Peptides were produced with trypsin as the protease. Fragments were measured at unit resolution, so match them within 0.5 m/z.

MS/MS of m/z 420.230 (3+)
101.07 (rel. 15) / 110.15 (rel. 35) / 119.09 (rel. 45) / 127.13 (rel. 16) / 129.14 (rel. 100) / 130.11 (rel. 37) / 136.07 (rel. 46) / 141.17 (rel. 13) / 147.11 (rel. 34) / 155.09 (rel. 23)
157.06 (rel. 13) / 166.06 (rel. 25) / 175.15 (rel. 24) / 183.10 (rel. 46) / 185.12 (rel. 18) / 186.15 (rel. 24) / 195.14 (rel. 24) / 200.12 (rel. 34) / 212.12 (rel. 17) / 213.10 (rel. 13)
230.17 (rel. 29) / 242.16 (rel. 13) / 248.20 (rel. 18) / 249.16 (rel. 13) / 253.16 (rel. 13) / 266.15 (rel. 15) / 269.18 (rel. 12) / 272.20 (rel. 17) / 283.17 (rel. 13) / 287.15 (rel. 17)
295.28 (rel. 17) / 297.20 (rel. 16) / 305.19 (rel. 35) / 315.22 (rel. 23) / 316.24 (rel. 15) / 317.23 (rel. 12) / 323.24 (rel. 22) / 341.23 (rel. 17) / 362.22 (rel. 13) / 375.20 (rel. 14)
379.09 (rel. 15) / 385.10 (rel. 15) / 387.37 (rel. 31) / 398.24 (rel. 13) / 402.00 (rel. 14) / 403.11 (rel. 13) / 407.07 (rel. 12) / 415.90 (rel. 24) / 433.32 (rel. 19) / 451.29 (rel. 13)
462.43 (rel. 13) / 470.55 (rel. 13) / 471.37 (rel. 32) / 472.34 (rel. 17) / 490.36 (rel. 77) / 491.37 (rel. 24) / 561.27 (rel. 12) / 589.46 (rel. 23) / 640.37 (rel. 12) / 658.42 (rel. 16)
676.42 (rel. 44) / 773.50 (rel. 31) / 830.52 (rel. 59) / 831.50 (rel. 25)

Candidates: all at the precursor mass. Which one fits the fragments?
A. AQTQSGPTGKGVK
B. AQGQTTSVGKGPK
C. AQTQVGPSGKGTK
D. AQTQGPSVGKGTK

D; AQTQGPSVGKGTK.

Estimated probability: 99%
Fragment matches: y1-H2O (129.14) | y5 (490.36) | y9 (830.52) | b2-NH3 (183.10) | y7 (676.42) | y3 (305.19) | b2 (200.12) | y1 (147.11) | y8²⁺ (387.37) | y8 (773.50) | y2-H2O (230.17) | y9 13C (831.50) | y5 13C (491.37) | y9²⁺ (415.90) | y6 (589.46) | y4 (433.32) | y2 (248.20) | y6²⁺ (295.28) | b3-H2O or b6-H2O²⁺ (283.17)